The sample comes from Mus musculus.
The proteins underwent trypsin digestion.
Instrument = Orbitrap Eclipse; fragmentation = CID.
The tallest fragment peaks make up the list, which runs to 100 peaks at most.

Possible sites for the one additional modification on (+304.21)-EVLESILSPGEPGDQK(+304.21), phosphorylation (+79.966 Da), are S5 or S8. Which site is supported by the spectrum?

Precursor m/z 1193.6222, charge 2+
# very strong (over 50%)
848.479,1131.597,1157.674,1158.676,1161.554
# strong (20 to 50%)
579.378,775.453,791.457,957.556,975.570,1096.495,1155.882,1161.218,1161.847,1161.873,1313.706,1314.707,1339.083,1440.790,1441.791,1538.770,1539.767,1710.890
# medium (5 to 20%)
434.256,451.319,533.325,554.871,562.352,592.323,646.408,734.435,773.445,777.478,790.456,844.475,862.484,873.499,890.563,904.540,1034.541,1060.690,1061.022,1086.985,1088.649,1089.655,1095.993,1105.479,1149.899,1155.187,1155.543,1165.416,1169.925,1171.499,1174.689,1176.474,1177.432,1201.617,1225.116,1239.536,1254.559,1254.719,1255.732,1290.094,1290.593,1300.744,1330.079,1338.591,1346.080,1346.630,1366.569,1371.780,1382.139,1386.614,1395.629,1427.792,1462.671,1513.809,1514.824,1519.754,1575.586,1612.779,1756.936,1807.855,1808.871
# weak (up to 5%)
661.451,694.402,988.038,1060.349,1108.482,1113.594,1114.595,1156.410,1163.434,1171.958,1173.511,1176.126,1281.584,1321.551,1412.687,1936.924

The modified site is S8, giving (+304.21)-EVLESILS(+79.97)PGEPGDQK(+304.21). The evidence from b5 at 862.484, b6 at 975.570 and b7 at 1088.649 fits S8 and not S5.

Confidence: 0.99
Marked peaks: 434.256 -> b1 | 451.319 -> y1 | 533.325 -> b2 | 562.352 -> y2-NH3 | 579.378 -> y2 | 646.408 -> b3 | 694.402 -> y3 | 775.453 -> b4 | 844.475 -> b5-H2O | 848.479 -> y5 | 862.484 -> b5 | 957.556 -> b6-H2O | 975.570 -> b6 | 1034.541 -> y7 | 1088.649 -> b7 | 1089.655 -> b7 M+1 | 1113.594 -> y8-H2O | 1114.595 -> y8-H2O M+1 | 1131.597 -> y8 | 1157.674 -> b8-H3PO4 | 1158.676 -> b8-H3PO4 M+1 | 1254.719 -> b9-H3PO4 | 1255.732 -> b9-H3PO4 M+1 | 1313.706 -> y10-H3PO4 | 1314.707 -> y10-H3PO4 M+1 | 1440.790 -> b11-H3PO4 | 1441.791 -> b11-H3PO4 M+1 | 1513.809 -> y12-H3PO4 | 1538.770 -> b11 | 1807.855 -> b14